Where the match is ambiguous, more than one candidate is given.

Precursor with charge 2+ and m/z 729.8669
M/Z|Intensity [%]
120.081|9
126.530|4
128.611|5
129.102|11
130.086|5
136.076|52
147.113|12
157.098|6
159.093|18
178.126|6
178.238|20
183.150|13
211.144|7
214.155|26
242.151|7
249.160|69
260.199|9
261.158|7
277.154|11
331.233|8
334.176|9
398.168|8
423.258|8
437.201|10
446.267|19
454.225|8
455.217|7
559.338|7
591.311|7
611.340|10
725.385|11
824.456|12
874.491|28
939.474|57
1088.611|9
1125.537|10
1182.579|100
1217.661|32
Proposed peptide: LYGWDVNSTYIK
Estimated confidence: confident, 99%
PTMs: none | Formula: C69H99N15O20 | Bonds covered: 9 of 11 | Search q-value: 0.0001 | Protein: Cytoplasmic aconitate hydratase (LOC113491646, A0A7E5V8A9) | Species: Trichoplusia ni | Observed mass: 1457.719 Da
Peaks accounted for: y1-H2O at 129.10 | y1-NH3 at 130.09 | immonium Y at 136.08 | y1 at 147.11 | immonium W at 159.09 | a2 at 249.16 | y2 at 260.20 | b2 at 277.15 | b3 at 334.18 | y3 at 423.26 | y5 at 611.34 | y6 at 725.39 | y7 at 824.46 | y8 at 939.47 | y10 at 1182.58

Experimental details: Species listed for the study: Spodoptera frugiperda and Trichoplusia ni. Conditions of this sample: strain: High Five; material: cells; extract: tryptic peptides, high pH reversed-phase prefractionated; method: MaxQuant Andromeda peak list, HCD FTMS. The peptides result from digestion with trypsin. Peaks come from MaxQuant's processed lists, in which most multiply charged fragments are given as 1+.